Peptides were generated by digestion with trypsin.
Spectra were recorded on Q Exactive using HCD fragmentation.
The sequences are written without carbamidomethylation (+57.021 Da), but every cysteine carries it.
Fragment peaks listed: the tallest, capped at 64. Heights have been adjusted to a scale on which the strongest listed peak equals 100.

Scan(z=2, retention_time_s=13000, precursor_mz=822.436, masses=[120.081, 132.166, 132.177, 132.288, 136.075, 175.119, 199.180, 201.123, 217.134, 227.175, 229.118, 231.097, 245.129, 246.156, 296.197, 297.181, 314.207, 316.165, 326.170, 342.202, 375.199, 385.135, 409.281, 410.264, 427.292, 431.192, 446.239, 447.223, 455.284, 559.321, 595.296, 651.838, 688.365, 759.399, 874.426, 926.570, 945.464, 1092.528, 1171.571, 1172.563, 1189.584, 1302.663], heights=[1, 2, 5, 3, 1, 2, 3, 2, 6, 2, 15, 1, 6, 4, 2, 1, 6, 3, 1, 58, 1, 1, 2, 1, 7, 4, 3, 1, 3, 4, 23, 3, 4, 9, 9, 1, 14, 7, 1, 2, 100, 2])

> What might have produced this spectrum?
LDLLPFADAELAEAR
Probability correct: 99%
Lower-ranked matches: none

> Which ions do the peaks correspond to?
  1189.584 y11
  342.202 b3
  595.296 y11²⁺
  229.118 b2
  945.464 y9
  759.399 y7
  874.426 y8
  427.292 a4
  1092.528 y10
  314.207 a3
  245.129 int. PF
  217.134 int. PF-CO
  246.156 y2
  559.321 y5
  431.192 int. PFAD
  688.365 y6
  455.284 b4
  651.838 y12²⁺
  446.239 y4
  316.165 int. PFA
  199.180 int. LL-CO
  1302.663 y12
  201.123 a2
  175.119 y1
  227.175 int. LL
  1172.563 y11-NH3
  120.081 immonium F
  1171.571 y11-H2O
  375.199 y3